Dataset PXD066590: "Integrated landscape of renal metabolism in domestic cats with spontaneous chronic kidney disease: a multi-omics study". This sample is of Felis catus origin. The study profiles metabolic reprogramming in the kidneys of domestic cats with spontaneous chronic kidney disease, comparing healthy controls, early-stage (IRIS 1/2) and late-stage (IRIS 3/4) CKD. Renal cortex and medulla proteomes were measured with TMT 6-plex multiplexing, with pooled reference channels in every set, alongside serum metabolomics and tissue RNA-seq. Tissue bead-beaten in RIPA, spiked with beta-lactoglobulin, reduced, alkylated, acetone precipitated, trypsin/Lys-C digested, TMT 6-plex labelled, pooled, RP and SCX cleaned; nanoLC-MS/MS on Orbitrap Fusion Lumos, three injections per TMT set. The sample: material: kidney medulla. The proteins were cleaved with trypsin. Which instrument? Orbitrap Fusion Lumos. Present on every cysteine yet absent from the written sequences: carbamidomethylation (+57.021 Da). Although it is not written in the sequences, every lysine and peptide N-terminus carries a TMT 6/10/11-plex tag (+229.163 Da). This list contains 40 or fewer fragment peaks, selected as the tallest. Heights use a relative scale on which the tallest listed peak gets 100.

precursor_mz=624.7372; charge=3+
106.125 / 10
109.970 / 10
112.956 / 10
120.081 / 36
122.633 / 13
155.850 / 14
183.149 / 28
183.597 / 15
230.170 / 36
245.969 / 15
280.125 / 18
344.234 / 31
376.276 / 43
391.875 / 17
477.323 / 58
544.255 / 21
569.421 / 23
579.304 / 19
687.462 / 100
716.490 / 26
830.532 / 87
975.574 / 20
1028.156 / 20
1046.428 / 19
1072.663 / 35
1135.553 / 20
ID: ILIFNIEIPITK, 99%
Precursor error: -0.2 ppm | Explained intensity: 64% | Backbone bonds with an ion: 7 of 11 | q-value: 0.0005 | Protein: HBS1-like protein (HBS1L, A0ABI7X7N3) | Protein positions: 586-597 | Species: Felis catus | Order not shown by the fragments: I1-I3, I6-E7, P9-I10
Identified fragments: Imm-F (120.081); cleaved tag (230.170); y4++ (344.234); y1 (376.276); y2 (477.323); b3 (569.421); y4 (687.462); b4 (716.490); b5 (830.532); b7 (1072.663)